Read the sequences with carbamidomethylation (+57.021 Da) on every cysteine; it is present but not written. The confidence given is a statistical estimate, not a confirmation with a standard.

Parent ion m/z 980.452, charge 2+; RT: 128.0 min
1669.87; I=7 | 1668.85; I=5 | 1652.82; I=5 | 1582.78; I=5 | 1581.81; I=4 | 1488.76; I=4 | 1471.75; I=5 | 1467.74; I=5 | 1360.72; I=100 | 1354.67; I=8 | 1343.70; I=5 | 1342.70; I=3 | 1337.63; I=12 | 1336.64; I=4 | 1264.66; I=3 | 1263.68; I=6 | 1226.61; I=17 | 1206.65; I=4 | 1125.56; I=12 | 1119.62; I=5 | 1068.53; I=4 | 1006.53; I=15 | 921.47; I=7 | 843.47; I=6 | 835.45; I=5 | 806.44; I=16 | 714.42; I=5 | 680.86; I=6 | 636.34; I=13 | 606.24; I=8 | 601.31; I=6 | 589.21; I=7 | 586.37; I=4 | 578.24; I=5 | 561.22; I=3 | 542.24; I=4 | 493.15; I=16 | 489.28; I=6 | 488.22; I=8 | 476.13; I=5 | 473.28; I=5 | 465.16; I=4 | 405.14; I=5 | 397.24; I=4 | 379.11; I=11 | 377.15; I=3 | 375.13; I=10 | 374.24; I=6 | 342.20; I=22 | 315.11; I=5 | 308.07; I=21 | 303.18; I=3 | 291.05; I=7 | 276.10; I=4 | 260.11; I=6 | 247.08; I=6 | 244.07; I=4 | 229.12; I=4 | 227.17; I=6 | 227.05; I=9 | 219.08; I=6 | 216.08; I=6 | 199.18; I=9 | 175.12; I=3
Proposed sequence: CM[Oxidation]ANIQTGFDGIFDNLK (0.99)
Mods: oxidation on M2
Theoretical neutral mass: 1958.8866 Da
Intensity explained: 38%
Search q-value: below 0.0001
Protein match: Acyl-coenzyme A dehydrogenase (B9G79_08260, A0A1Z3N7Y6)
Protein positions: 658-674
Residues whose order the peaks leave open: C1-M2, G11-I12, F13-D14, N15-K17
Fragment ions:
- b(2)-CH4SO, 244.07
- b(2), 308.07
- b(3)-CH4SO, 315.11
- y(3), 374.24
- internal FDN, 377.15
- b(3), 379.11
- a(4), 465.16
- b(4)-NH3, 476.13
- b(4), 493.15
- b(5)-CH4SO, 542.24
- a(5), 578.24
- b(5)-NH3, 589.21
- b(5), 606.24
- y(5), 636.34
- y(7), 806.44
- y(8), 921.47
- y(9), 1068.53
- y(10), 1125.56
- y(11), 1226.61
- y(12)-H2O, 1336.64
- y(12)-NH3, 1337.63
- y(12), 1354.67
- y(13), 1467.74
- y(14), 1581.81
- y(15), 1652.82
Apparently also in the isolation window: ILDMQPGSIYEQLGIQR, 2+, precursor 981.01. Ions: y(1) 175.12, b(2) 227.17, y(2) 303.18, b(3) 342.20, y(4) 473.28, y(5) 586.37, b(5) 601.31, y(6) 714.42, y(7) 843.47, y(8) 1006.53, y(9) 1119.62, y(10) 1206.65, y(12) 1360.72

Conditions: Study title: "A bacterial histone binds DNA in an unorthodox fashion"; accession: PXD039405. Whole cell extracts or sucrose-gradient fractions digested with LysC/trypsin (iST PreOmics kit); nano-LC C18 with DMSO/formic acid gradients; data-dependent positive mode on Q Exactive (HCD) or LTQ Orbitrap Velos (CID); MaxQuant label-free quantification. Recorded for this sample: organism: Bdellovibrio bacteriovorus; material: cells; extract: whole cell extract; method: Q Exactive, HCD, 120 min gradient. Proteolysis was carried out with trypsin. Which fragmentation method? HCD.